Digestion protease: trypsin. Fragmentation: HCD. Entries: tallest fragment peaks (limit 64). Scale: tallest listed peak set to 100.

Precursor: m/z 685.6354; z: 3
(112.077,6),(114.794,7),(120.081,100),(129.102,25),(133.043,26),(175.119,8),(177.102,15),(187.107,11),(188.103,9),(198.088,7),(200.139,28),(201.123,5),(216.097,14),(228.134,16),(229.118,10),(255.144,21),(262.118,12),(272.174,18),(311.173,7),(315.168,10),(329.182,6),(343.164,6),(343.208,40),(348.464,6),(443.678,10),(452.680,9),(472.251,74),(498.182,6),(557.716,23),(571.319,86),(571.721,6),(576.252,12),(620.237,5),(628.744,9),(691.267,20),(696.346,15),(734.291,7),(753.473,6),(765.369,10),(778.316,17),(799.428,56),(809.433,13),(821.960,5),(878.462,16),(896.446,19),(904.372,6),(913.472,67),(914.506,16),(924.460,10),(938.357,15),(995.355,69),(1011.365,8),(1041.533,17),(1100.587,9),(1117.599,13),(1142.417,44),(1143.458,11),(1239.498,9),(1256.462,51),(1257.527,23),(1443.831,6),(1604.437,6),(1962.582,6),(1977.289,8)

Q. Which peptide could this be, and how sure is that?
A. AKDTC(+57.02)DSC(+57.02)GFNIDVEAPR (very strong)

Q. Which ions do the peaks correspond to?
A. 120.081 (immonium F), 133.043 (immonium C(cam)), 175.119 (y1), 200.139 (b2), 201.123 (internal-ID-CO), 228.134 (internal-NI), 229.118 (internal-ID), 255.144 (y2-NH3), 262.118 (internal-FN), 272.174 (y2), 315.168 (b3), 343.164 (internal-NID), 343.208 (y3), 472.251 (y4), 498.182 (b9++), 571.319 (y5), 571.721 (b10++), 576.252 (b5), 628.744 (b11++), 691.267 (b6), 734.291 (b13-NH3++), 778.316 (b7), 799.428 (y7), 896.446 (y8-NH3), 913.472 (y8), 995.355 (b9), 1142.417 (b10), 1256.462 (b11)